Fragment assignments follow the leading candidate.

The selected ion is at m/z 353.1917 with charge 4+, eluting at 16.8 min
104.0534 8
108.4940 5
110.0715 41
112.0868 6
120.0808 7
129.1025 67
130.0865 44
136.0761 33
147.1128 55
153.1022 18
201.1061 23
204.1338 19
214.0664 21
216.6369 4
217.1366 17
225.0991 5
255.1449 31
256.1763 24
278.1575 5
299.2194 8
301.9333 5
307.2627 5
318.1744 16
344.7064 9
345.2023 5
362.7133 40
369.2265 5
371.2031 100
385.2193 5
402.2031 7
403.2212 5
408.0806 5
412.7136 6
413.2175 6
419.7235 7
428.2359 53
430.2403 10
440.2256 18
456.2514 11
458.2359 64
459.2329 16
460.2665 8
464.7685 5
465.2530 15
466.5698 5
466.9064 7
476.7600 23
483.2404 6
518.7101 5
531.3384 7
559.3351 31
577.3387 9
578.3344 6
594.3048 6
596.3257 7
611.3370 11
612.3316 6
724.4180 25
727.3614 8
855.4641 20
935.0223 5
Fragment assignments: immonium M (104.0534), immonium H (110.0715), immonium R-NH3 (112.0868), b2-NH3++ (120.0808), y1-H2O+ (129.1025), y1-NH3+ (130.0865), y1+ (147.1128), y2+ (204.1338), b2+ (256.1763), y8+++ (318.1744), y6++ (362.7133), b3+ (371.2031), y7-NH3++ (419.7235), y7++ (428.2359), a4+ (430.2403), b4-H2O+ (440.2256), b4+ (458.2359), y8++ (476.7600), y5-NH3+ (594.3048), y5+ (611.3370), int(PMLNR) (612.3316), y6+ (724.4180), y7+ (855.4641)
Ranked matches:
1) RVDSPMLNRHGK: confident
Modifications: none
Elemental formula: C58H100N22O17S
Calculated monoisotopic mass: 1408.7358 Da
Bond coverage: 8 of 11
From protein: Serine/threonine-protein kinase BRSK2 (Brsk2, Q69Z98)
Precursor neutral mass: 1408.738 Da
Residues whose order the peaks leave open: R1-V2, N8-H10

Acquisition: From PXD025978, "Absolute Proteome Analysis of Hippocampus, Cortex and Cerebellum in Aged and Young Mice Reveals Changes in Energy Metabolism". The origin of the sample is Mus musculus. Conditions of this sample: strain: C57BL/10J; extract: SDS lysate, MED FASP LysC and trypsin digest. The protease here was trypsin. The spectra come from Q Exactive HF, and fragmentation was by HCD.